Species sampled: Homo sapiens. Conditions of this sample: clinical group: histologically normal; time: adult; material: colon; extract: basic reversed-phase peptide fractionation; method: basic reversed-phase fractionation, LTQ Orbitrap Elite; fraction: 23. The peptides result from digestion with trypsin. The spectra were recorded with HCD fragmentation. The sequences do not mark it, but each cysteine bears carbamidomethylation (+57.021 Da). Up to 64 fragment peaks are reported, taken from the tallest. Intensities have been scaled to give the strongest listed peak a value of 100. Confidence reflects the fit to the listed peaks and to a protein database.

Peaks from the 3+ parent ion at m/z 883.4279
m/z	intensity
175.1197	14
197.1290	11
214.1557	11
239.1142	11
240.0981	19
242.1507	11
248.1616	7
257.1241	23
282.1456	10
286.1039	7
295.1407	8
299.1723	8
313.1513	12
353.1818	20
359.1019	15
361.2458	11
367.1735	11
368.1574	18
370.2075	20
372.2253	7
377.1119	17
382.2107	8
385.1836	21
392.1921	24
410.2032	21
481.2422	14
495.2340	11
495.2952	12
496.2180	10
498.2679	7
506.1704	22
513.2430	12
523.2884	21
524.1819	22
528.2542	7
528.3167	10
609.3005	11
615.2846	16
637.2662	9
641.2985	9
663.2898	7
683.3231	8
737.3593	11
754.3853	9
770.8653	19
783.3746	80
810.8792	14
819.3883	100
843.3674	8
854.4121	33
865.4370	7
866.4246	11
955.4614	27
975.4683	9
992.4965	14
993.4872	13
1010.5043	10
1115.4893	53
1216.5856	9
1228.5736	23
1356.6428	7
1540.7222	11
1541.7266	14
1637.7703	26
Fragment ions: y1 +R at 175.1197, y4 +SHE at 528.2542, y5 +S at 615.2846, y7 +PA at 783.3746, y7 2+ at 392.1921, y8 +A at 854.4121, y9 +T at 955.4614, y10 +C at 1115.4893, y11 +L at 1228.5736, y12 +Q at 1356.6428, y14 +PS at 1540.7222, y14 2+ at 770.8653, y15 +P at 1637.7703, y15 2+ at 819.3883, b2 +QL at 242.1507, b3 +Q at 370.2075, b4 +Q at 498.2679, b6 +QQ at 754.3853, b8 +QQ at 1010.5043, y15-NH3 2+ at 810.8792, b3-NH3 at 353.1818, b4-NH3 at 481.2422, b5-NH3 at 609.3005, b6-NH3 at 737.3593, b8-H2O at 992.4965, b8-NH3 at 993.4872, a2 at 214.1557, internal QQ at 257.1241, internal PPS at 282.1456, internal PSQ-H2O at 295.1407, internal PSQ at 313.1513, internal QQQ at 385.1836, internal QPPS at 410.2032, internal QQQQ at 513.2430, internal PPSQL at 523.2884, internal PPSQLC at 683.3231, y14 iso1 at 1541.7266
Putative IDs:
1) QLQQQQQQPPSQLCTAPASSHER with an M+1 precursor (90%)
Explained intensity: 71% | Bond coverage: 15 of 22 | Source protein: PALM2-AKAP2 fusion protein (PALM2AKAP2, Q9Y2D5) | Taxon: Homo sapiens